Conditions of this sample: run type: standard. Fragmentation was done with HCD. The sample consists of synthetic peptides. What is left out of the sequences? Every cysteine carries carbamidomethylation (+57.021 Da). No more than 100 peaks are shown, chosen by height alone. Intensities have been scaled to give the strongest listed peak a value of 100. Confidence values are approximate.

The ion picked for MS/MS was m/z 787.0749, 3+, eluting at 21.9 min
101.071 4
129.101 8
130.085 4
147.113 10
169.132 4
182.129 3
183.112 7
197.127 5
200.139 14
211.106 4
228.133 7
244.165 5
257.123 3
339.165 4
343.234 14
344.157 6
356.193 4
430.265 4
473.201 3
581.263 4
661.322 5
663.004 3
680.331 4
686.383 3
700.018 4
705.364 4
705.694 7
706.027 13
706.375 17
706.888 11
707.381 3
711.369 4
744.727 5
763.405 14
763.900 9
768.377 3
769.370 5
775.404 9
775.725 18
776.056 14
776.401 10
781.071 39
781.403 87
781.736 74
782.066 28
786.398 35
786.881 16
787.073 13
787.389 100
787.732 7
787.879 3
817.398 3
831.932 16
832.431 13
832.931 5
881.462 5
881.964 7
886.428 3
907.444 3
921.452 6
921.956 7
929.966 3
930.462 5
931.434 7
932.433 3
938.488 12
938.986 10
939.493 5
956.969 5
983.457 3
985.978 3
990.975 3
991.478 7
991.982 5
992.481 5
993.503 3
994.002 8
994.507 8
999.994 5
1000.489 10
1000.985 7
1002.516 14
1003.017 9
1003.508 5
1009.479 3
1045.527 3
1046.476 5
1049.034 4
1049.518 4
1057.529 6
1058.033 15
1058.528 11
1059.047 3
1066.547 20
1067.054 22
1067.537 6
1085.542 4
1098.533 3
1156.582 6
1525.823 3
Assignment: QVQQNVHNPIRTEEGQASPVK
ID confidence: 0.99
Modifications: none
Elemental formula: C99H163N33O34
Calculated monoisotopic mass: 2358.2040 Da
Explained intensity: 63%
Cleavages seen: 14 of 20
Observed mass: 2358.203 Da
Stretches of unproven order: Q1-V2, I10-E14, G15-Q16
Matched peaks:
precursor-NH3³⁺: 781.403
precursor-NH3³⁺ isotope: 781.736
precursor-H2O³⁺: 781.071
precursor-NH3³⁺ 2nd isotope: 782.066
y19²⁺ isotope: 1067.054
y19²⁺: 1066.547
y13²⁺: 706.375
y15²⁺: 831.932
y19-NH3²⁺: 1058.033
a2: 200.139
y18²⁺: 1002.516
y14²⁺: 763.405
y3: 343.234
precursor³⁺: 787.073
y15²⁺ isotope: 832.431
y17²⁺: 938.488
y19-NH3²⁺ isotope: 1058.528
b18-NH3²⁺: 1000.489
y1: 147.113
y17²⁺ isotope: 938.986
y18²⁺ isotope: 1003.017
y18-NH3²⁺ isotope: 994.507
y18-NH3²⁺: 994.002
y1-H2O: 129.101
b8-NH3: 931.434
b18-NH3²⁺ isotope: 1000.985
b16-NH3²⁺ isotope: 921.956
b2: 228.133
y16²⁺ isotope: 881.964
int. GQAS: 344.157
b19²⁺: 1057.529
b16-NH3²⁺: 921.452
b18-H2O²⁺: 999.994
y16²⁺: 881.462
y15²⁺ 2nd isotope: 832.931
int. PV: 197.127
b8-H2O: 930.462
y17²⁺ 2nd isotope: 939.493
b17-NH3²⁺: 956.969
b6-NH3: 680.331
int. PV-CO: 169.132
b5-NH3: 581.263
y4: 430.265
b3-NH3: 339.165
b3: 356.193
b2-NH3: 211.106
y1-NH3: 130.085
a1: 101.071
y19³⁺: 711.369
b7-NH3: 817.398
y18-H2O²⁺: 993.503
b16²⁺: 929.966
int. QQ: 257.123
b8-NH3 isotope: 932.433
y14: 1525.823
b9: 1045.527
y7: 686.383
b20-NH3²⁺: 1098.533